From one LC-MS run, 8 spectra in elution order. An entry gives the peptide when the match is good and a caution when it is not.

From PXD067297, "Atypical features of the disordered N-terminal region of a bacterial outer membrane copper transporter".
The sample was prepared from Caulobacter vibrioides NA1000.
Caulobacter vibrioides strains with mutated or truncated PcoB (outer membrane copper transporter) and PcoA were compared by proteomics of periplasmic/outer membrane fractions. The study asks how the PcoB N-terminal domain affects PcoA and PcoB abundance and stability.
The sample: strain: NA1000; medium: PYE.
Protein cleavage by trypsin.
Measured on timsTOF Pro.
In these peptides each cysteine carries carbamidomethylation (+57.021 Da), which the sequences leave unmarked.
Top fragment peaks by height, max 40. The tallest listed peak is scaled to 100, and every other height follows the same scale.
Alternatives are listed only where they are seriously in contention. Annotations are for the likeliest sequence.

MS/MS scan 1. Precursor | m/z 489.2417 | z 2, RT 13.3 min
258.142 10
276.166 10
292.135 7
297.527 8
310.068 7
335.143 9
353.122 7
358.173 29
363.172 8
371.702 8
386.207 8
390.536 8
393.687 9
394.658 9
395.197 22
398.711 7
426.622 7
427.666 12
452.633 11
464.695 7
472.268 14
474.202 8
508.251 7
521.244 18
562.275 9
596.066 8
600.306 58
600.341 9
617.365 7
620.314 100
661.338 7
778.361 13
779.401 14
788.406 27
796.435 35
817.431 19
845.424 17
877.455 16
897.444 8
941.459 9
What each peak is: {"y5+": 358.173, "b3+": 258.142, "b4+": 395.197, "b7+": 620.314, "b9+": 788.406, "b10+": 845.424, "a10+": 817.431}
Candidate sequences:
1. VTGHGPAPAGGG [75%]

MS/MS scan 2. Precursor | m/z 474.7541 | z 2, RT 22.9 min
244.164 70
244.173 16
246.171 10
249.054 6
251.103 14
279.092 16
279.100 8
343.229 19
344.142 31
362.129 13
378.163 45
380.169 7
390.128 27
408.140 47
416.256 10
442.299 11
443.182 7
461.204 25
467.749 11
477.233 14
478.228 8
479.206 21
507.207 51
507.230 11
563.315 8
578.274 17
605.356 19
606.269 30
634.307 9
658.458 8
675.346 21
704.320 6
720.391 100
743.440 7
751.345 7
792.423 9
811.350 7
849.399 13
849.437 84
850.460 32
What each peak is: {"y2+": 244.164, "y3+": 343.229, "y4+": 442.299, "y5+": 605.356, "y6+": 720.391, "y7+": 849.437, "b3+": 344.142, "b4+": 507.207, "b5+": 606.269, "a4+": 479.206, "a5+": 578.274, "DYV internal": 378.163, "EDY-H2O internal": 390.128, "EDY internal": 408.140, "DYVV internal": 477.233}
Candidate sequences:
1. VEDYVVPK [99%]
Mods: none
Monoisotopic mass: 947.4964 Da
Specificity: one end was not made by the enzyme
Stretches of unproven order: P7-K8

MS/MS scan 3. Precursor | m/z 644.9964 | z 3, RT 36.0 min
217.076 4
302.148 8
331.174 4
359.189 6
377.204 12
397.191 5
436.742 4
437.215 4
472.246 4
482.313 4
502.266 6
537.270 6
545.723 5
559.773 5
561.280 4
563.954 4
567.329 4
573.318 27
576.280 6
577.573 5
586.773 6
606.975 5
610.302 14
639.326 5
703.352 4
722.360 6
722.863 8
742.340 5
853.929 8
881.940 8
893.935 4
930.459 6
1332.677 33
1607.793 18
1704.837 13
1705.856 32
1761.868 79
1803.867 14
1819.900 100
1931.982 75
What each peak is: {"y3+": 377.204, "y5+": 573.318, "y8++": 436.742, "y9++": 502.266, "y10++": 559.773, "y11++": 610.302, "y12+": 1332.677, "y15+": 1705.856, "y16++": 881.940, "y17+": 1819.900, "b9+": 930.459, "b17++": 893.935, "y3-H2O+": 359.189, "y13-H2O++": 722.360, "y13-NH3++": 722.863, "p-NH3+++": 639.326, "GPF internal": 302.148}
Candidate sequences:
1. IGGPFQ[Deamidated]LTDMNGKPVTEK [90%]
Mods: deamidation on Q6
Monoisotopic mass: 1931.9663 Da
Stretches of unproven order: P4-Q6, N11-K13, P14-V15, T16-E17

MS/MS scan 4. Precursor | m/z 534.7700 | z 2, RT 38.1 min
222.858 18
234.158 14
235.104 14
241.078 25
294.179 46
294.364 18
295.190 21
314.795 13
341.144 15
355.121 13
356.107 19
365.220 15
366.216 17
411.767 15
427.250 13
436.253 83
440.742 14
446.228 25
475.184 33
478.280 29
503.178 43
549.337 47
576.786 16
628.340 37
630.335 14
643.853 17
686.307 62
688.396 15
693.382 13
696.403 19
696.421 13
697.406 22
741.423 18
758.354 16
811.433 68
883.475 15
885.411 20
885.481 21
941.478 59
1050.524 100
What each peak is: {"y2+": 294.179, "y3+": 365.220, "y4+": 436.253, "y5+": 549.337, "y6+": 696.403, "y7+": 811.433, "b2-NH3+": 241.078, "b3-H2O+": 355.121, "b3-NH3+": 356.107, "b4-NH3+": 503.178, "b6-H2O+": 686.307}
Candidate sequences:
1. QEDFIAAFK [99%]
Mods: none
Monoisotopic mass: 1067.5288 Da
Specificity: one end was not made by the enzyme
Stretches of unproven order: Q1-E2, F8-K9

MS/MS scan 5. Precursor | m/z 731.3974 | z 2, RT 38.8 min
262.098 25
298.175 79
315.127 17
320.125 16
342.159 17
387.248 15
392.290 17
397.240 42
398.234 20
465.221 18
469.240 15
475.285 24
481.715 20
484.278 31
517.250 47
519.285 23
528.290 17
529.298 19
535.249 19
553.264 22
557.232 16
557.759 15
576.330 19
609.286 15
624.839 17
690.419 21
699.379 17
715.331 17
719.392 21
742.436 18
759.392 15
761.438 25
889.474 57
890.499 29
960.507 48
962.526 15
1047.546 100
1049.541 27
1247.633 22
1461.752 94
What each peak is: {"y4+": 519.285, "y7+": 889.474, "y8+": 960.507, "y9+": 1047.546, "b3-H2O+": 298.175, "b4-H2O+": 397.240, "b5-H2O+": 484.278}
Candidate sequences:
1. TITVSAQ[Deamidated]QLQFPK [60%]
2. TITVSAQQ[Deamidated]LQFPK [20%]
These differ only in where the modification sits.

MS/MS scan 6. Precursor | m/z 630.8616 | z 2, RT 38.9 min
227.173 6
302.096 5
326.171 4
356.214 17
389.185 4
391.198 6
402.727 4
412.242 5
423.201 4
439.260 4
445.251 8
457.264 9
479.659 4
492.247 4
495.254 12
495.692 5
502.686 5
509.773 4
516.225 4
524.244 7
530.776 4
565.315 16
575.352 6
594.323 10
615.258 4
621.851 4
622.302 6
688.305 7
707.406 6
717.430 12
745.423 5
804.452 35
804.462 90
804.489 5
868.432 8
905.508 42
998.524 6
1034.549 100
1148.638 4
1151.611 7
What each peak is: {"y4+": 495.254, "y5+": 594.323, "y6+": 707.406, "y7+": 804.462, "y7++": 402.727, "y8+": 905.508, "y9+": 1034.549, "b2+": 227.173, "b3+": 356.214, "b4+": 457.264, "y3-NH3+": 391.198, "y10-H2O++": 565.315, "p-H2O++": 621.851}
Candidate sequences:
1. IIETPIVSNFK [99%]
Mods: none
Monoisotopic mass: 1259.7125 Da
Specificity: one end was not made by the enzyme
Stretches of unproven order: S8-K11

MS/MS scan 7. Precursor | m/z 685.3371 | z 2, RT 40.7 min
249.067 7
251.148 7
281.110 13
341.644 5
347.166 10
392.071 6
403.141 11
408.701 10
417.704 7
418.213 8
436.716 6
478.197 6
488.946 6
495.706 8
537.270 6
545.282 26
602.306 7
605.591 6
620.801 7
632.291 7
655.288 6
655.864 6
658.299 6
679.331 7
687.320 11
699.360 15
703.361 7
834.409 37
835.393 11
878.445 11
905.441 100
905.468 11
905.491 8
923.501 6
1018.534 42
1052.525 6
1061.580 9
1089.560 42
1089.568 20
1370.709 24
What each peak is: {"y2+": 281.110, "b7+": 834.409, "b7++": 417.704, "b8+": 905.441, "b9+": 1018.534, "b10+": 1089.568, "b10++": 545.282, "y6-H2O+": 632.291, "b7-H2O++": 408.701}
Candidate sequences:
1. RFDTVTNALAFD [65%]

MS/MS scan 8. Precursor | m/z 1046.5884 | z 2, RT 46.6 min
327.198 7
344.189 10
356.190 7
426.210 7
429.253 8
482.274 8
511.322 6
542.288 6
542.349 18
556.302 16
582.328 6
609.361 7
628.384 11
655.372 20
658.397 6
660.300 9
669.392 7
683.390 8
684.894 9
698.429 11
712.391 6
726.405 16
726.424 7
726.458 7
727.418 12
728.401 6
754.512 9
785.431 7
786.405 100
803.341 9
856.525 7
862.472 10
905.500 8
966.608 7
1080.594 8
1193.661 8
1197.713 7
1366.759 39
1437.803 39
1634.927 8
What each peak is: {"y7+": 786.405, "y13+": 1366.759, "y14+": 1437.803, "b6+": 556.302, "b7+": 655.372, "b8+": 726.405, "b12+": 1080.594, "QGVA internal": 356.190}
Candidate sequences:
1. AVLSQGVAPSGILIPQ[Deamidated]TAVNR [50%]
2. AVLSQGVAPSGILIPQTAVN[Deamidated]R [35%]
These differ only in where the modification sits.